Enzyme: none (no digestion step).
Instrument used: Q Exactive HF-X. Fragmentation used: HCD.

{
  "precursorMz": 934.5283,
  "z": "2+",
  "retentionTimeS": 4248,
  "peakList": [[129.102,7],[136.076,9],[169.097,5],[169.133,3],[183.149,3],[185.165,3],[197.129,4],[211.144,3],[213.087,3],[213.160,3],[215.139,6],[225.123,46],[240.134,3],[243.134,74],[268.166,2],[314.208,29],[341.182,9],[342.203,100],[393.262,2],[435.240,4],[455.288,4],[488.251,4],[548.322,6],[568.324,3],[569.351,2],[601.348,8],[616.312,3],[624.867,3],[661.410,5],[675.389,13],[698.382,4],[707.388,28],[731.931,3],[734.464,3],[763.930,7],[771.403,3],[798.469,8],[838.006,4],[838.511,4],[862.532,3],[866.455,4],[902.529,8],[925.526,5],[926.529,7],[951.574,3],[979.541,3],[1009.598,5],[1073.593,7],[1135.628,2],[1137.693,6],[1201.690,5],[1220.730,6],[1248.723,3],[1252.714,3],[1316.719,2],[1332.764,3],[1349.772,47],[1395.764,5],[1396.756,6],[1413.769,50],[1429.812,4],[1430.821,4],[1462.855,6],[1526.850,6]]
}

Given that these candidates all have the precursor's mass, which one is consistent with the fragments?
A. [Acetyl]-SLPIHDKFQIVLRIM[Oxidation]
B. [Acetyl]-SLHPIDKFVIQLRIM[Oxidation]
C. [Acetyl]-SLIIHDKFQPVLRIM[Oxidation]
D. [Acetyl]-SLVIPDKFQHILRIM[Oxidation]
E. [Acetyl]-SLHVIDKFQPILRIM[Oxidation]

[Acetyl]-SLVIPDKFQHILRIM[Oxidation], candidate D. Ion matches (b and y): 3 for A, 3 for B, 3 for C, 16 for D and 4 for E.

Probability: 0.99
Explained peaks: y3 +RIM[Oxidation] 435.240; y4 +L 548.322; y5 +I 661.410; y6 +H 798.469; y7 +Q 926.529; y8 +F 1073.593; y9 +K 1201.690; y9++ 601.348; y10 +D 1316.719; y11 +P 1413.769; y11++ 707.388; y12 +I 1526.850; y12++ 763.930; b2 +[Acetyl]-SL 243.134; b3 +V 342.203; b4 +I 455.288; y6-CH4SO 734.464; y7-CH4SO 862.532; y8-CH4SO 1009.598; y9-CH4SO 1137.693; y9-CH4SO++ 569.351; y10-CH4SO 1252.714; y11-CH4SO 1349.772; y11-H2O 1395.764; y11-CH4SO++ 675.389; y11-H2O++ 698.382; y12-CH4SO 1462.855; y12-CH4SO++ 731.931; b2-H2O 225.123; a2 215.139; a3 314.208; parent-CH4SO++ 902.529; parent-H2O++ 925.526; internal IP-CO 183.149; internal LV-CO 185.165; internal IP 211.144; internal PD 213.087; internal LV 213.160; internal PDK 341.182; internal PDKF 488.251; internal PDKFQ 616.312; y11-H2O iso1 1396.756